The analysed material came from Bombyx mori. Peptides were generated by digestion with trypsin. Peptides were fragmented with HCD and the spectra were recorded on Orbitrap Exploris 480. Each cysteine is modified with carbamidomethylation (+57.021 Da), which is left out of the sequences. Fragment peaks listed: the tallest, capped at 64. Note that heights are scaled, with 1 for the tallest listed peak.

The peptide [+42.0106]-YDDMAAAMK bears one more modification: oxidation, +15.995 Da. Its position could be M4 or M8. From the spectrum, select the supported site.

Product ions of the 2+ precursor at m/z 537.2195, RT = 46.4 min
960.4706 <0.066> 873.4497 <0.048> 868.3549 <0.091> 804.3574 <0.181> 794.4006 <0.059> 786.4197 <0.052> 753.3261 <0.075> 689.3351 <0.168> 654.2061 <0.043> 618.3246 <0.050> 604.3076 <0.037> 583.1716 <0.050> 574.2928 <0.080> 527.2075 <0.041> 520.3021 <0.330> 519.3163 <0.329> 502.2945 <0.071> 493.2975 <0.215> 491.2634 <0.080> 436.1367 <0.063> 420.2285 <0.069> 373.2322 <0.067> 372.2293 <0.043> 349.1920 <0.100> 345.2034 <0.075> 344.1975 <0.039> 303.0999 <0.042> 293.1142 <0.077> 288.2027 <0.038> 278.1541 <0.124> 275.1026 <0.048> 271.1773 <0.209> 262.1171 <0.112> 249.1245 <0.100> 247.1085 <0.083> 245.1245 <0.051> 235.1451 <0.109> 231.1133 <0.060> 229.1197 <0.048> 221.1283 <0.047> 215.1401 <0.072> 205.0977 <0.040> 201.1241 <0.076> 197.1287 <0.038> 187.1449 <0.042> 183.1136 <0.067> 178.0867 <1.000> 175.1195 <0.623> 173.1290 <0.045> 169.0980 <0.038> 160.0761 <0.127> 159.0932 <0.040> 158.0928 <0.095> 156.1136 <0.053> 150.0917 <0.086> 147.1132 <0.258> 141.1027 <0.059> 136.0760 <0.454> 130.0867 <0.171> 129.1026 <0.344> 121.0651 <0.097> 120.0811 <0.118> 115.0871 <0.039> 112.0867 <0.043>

Compatible with y2 at 278.1541, y3 at 349.1920 and y5 at 491.2634: M4. Not compatible: M8. It sits on M4: [+42.0106]-YDDM[+15.9949]AAAMK.

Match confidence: very likely
Ions assigned:
- y1-H2O, 129.1026
- y1-NH3, 130.0867
- imm. Y, 136.0760
- y1, 147.1132
- a1, 178.0867
- y2, 278.1541
- a2, 293.1142
- b2-H2O, 303.0999
- y3, 349.1920
- y4, 420.2285
- b3, 436.1367
- y5, 491.2634
- b4, 583.1716
- b5, 654.2061
- y7-CH4SO, 689.3351
- y7, 753.3261
- y8-CH4SO, 804.3574
- y8, 868.3549